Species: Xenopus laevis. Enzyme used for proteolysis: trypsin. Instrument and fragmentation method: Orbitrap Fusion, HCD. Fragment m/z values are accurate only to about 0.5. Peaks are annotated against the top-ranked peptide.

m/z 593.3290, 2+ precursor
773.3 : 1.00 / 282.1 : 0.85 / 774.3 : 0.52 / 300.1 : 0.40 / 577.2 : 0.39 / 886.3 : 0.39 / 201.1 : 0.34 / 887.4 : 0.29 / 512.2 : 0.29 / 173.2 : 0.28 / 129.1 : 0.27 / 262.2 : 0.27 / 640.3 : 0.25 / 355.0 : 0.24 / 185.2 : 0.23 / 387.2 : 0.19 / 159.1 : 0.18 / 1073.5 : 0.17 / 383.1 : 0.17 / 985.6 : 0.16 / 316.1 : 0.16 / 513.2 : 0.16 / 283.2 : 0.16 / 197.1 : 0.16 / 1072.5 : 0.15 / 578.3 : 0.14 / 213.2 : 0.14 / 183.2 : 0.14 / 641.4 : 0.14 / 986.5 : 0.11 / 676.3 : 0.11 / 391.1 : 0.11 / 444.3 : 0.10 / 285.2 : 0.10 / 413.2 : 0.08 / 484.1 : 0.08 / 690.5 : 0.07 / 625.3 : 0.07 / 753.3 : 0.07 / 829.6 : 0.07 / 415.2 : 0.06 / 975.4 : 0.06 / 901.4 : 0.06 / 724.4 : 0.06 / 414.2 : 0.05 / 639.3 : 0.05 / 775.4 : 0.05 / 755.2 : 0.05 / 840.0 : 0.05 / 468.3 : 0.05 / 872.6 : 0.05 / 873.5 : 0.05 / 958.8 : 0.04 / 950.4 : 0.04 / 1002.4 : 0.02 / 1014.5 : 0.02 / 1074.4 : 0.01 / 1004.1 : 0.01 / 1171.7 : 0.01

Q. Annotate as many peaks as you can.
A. W immonium 159.1, a2 173.2, b2-H2O 183.2, b2 201.1, y2 262.2, b3-H2O 282.1, b3 300.1, y6^2+ 387.2, y3 391.1, b4 413.2, y4 577.2, y4 13C 578.3, y5 676.3, y6-H2O 755.2, y6 773.3, y6 13C 774.3, y7 886.3, y8 985.6, y8 13C 986.5, y9 1072.5

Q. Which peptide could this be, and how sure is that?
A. LSVLPVWEKD [very high, 99%]

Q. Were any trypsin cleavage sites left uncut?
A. 1 missed: after K9.

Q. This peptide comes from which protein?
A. TRPM8 channel-associated factor homolog (tcaf, Q5XHI4), residues 882 to 891 (not unique: other genes encoding it, 1).

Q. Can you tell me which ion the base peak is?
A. The ion at m/z 773.3 is y6, corresponding to the last 6 residues (PVWEKD), charge 1+.